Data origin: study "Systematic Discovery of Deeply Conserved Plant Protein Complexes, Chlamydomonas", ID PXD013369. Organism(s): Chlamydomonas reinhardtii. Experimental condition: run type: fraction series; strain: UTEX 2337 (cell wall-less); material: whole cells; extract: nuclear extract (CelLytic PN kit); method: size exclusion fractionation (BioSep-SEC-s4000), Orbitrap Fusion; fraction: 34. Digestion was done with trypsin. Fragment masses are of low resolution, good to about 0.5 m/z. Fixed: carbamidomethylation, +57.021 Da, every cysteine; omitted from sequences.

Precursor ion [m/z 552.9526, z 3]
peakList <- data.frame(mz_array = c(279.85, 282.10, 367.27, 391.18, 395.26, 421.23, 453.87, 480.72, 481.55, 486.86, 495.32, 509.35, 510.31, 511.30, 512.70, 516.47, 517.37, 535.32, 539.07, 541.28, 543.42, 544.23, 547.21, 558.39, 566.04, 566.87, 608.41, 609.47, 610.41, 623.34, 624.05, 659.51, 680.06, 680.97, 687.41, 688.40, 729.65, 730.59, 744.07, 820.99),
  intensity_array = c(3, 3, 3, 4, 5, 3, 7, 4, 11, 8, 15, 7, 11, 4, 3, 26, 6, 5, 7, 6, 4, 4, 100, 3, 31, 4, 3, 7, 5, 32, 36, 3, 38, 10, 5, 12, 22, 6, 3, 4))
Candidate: QAVLDVACIEHVFR
Probability correct: 99%
Mods: only the fixed ones; Chemical formula: C73H117N21O21S; Mass error: -5.7 ppm; Share of listed intensity explained: 61%; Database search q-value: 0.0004; Source protein: 3'-5' exonuclease domain-containing protein (CHLRE_01g020182v5, A0A2K3E669); Residues: 715-728; Taxon: Chlamydomonas reinhardtii; Stretches of unproven order: Q1-A2, A7-I9, V12-R14
Annotated peaks: b3-NH3 (282.10), b4-NH3 (395.26), y3 (421.23), b5-H2O (509.35), b5-NH3 or y13+++ (510.31), y8++ (516.47), parent-H2O+++ (547.21), y4 (558.39), y9++ (566.04), b6-H2O (608.41), y10++ (623.34), y11++ (680.06), y5 (687.41), y12++ (729.65)